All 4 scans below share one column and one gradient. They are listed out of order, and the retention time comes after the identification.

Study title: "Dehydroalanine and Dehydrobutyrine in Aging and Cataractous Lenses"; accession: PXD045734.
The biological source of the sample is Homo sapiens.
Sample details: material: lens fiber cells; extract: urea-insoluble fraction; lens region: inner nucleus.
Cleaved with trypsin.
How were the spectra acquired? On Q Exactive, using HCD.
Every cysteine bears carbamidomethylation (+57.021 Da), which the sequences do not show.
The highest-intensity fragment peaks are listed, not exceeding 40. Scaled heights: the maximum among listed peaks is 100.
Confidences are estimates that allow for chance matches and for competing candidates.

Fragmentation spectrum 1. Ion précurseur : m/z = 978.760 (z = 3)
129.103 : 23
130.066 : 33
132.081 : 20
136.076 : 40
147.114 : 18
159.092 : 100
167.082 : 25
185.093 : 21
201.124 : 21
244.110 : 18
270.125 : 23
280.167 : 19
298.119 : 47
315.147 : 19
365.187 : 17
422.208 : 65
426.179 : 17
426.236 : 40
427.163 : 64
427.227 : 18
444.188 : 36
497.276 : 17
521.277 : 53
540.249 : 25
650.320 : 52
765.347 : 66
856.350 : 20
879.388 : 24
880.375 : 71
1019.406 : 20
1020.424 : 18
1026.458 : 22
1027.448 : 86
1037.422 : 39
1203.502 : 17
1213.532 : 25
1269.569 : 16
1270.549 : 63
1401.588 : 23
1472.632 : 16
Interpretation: QWEISDDYPSLQAMGWFN[Deamidated]N[Deamidated]EVGSMK
Assignment confidence: firm, 98%
Matched peaks:
mz,ion
147.114,y1
365.187,y3
422.208,y4
521.277,y5
650.320,y6
765.347,y7
880.375,y8
1027.448,y9
1213.532,y10
1270.549,y11
1401.588,y12
1472.632,y13
315.147,b2
444.188,b3
1037.422,b8
129.103,y1-H2O
298.119,b2-NH3
426.179,b3-H2O
427.163,b3-NH3
540.249,b4-NH3
856.350,b7-H2O
1019.406,b8-H2O
1203.502,b10-H2O
167.082,internal PS-H2O
185.093,internal PS
201.124,internal IS
244.110,internal GW
426.236,internal PSLQ
497.276,internal PSLQA
136.076,imm Y
159.092,imm W
Eluted at 52.9 min

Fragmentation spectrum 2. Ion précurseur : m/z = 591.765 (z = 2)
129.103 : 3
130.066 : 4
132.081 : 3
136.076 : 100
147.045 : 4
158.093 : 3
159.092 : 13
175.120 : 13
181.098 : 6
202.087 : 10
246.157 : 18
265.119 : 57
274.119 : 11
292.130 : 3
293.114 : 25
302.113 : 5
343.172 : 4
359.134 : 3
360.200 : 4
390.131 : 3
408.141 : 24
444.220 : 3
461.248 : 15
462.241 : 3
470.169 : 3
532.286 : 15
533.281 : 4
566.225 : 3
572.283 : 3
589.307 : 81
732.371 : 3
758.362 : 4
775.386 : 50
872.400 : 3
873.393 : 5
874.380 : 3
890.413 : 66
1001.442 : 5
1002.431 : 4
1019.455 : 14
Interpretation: YQ[Deamidated]DWGATNAR
Assignment confidence: firm, 99%
Matched peaks:
mz,ion
175.120,y1
246.157,y2
360.200,y3
461.248,y4
532.286,y5
589.307,y6
775.386,y7
890.413,y8
1019.455,y9
293.114,b2
408.141,b3
158.093,y1-NH3
343.172,y3-NH3
444.220,y4-NH3
572.283,y6-NH3
758.362,y7-NH3
872.400,y8-H2O
873.393,y8-NH3
1001.442,y9-H2O
1002.431,y9-NH3
390.131,b3-H2O
265.119,a2
274.119,internal DW-CO
302.113,internal DW
359.134,internal DWG
136.076,imm Y
159.092,imm W
Eluted at 27.9 min

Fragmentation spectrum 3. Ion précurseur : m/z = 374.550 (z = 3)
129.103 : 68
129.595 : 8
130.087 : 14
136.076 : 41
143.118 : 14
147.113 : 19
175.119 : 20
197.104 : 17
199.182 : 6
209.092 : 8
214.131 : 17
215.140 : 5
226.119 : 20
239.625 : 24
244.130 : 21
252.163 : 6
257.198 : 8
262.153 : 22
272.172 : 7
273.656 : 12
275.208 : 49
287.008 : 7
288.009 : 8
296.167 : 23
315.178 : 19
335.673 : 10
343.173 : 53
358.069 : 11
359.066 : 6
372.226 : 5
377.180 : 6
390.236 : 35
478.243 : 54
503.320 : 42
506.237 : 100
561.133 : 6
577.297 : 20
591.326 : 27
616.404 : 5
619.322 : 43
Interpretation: GRQ[Deamidated]YLLDKK
Assignment confidence: firm, 99%
Matched peaks:
mz,ion
147.113,y1
275.208,y2
390.236,y3
503.320,y4
252.163,y4(2+)
616.404,y5
214.131,b2
343.173,b3
506.237,b4
619.322,b5
129.103,y1-H2O
130.087,y1-NH3
257.198,y2-H2O
129.595,y2-NH3(2+)
372.226,y3-H2O
197.104,b2-NH3
315.178,a3
478.243,a4
591.326,a5
244.130,internal DK
136.076,imm Y
Eluted at 24.5 min

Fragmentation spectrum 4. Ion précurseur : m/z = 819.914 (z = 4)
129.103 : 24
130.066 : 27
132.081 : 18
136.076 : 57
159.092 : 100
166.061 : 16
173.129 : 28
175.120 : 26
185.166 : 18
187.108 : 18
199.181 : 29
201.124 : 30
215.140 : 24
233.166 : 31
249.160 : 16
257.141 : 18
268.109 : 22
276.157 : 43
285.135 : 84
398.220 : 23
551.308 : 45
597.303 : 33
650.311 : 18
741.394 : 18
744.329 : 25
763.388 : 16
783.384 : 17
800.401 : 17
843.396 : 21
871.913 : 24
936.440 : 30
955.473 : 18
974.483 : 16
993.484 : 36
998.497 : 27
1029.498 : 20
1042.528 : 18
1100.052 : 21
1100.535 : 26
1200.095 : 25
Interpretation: FHLTEIHSLN[Deamidated]VLEGSWILYEMPN[Deamidated]YRGR
Assignment confidence: good, 95%
Matched peaks:
mz,ion
175.120,y1
551.308,y4
276.157,y4(2+)
763.388,y6
650.311,y10(2+)
871.913,y14(2+)
936.440,y15(2+)
1042.528,y17(2+)
1200.095,y20(2+)
800.401,y20(3+)
285.135,b2
398.220,b3
741.394,b6
597.303,b10(2+)
257.141,a2
173.129,internal SL-CO
201.124,internal SL
215.140,internal LT
136.076,imm Y
159.092,imm W
Eluted at 53.5 min